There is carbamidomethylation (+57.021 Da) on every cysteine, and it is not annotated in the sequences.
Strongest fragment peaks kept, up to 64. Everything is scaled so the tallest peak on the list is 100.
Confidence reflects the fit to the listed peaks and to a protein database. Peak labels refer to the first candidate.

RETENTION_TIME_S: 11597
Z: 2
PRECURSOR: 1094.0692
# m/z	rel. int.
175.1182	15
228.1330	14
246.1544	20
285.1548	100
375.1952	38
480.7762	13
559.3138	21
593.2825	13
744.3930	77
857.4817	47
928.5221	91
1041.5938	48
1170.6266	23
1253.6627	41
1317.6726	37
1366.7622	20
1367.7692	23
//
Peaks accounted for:
* 175.1182 = y1
* 228.1330 = b2
* 246.1544 = y2
* 285.1548 = b3
* 375.1952 = y3
* 559.3138 = y5
* 744.3930 = y7
* 857.4817 = y8
* 928.5221 = y9
* 1041.5938 = y10
* 1170.6266 = y11
* 1317.6726 = y12
* 1366.7622 = y13-CH4SO
* 1367.7692 = y13-CH4SO iso1
Candidates:
- INGITEEIM[Oxidation]EIALGQALEAR: 0.99
Precursor mass error: -0.7 ppm
Taxon: Pseudomonas aeruginosa
Stretches of unproven order: I1-N2, I4-I8, G14-Q15, A16-L17

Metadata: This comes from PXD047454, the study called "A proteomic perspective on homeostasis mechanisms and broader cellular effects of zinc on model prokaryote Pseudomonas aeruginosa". Sample source (organism): Pseudomonas aeruginosa PAO1. Proteins were cut into peptides with trypsin. Run on Q Exactive.